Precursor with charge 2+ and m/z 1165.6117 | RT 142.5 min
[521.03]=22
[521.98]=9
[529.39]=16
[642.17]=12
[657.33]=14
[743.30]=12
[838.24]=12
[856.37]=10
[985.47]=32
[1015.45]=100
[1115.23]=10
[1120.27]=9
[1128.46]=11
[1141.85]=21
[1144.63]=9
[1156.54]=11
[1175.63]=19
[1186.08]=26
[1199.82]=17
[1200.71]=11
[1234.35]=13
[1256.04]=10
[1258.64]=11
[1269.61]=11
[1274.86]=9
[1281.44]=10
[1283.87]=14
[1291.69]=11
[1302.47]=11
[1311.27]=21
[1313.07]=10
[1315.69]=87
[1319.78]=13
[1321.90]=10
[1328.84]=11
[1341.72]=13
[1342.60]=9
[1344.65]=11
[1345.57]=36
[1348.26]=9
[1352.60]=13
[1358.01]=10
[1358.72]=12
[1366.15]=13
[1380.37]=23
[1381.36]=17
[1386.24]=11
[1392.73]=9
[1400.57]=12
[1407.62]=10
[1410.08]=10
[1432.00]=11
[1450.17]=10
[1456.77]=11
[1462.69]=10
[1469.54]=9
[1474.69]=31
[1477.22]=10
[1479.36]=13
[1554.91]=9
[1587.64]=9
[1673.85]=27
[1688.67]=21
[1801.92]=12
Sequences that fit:
1. [+229.1629]-EGIITIESQDGGPFPQLGSR | fairly high, 90%
Formula: C99[13C]4H165N26[15N]O34
Monoisotopic mass: 2329.2117 Da
Share of listed intensity explained: 43%
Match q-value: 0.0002
Protein: Integrin beta-4 (ITGB4, P16144)
Protein positions: 1729-1748
Measured neutral mass: 2329.209 Da
Order not fixed by the main ion series: E1-I3, Q9-D10, G11-F14, P15-R20
Explained peaks: y10 1015.45, b10 1315.69, y13 1345.57, b7 985.47, y14 1474.69, b14 1673.85, y16 1688.67, b3 529.39, y6 657.33, b5 743.30, y17 1801.92, y12 1258.64, parent-18^2 1156.54, a11 1344.65, b6 856.37, y15 1587.64

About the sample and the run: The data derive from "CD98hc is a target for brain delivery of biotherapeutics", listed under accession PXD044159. Species of origin: Homo sapiens. enzyme=trypsin. Instrument = Orbitrap Fusion; fragmentation = CID. Fragments were measured at unit resolution, so match them within 0.5 m/z.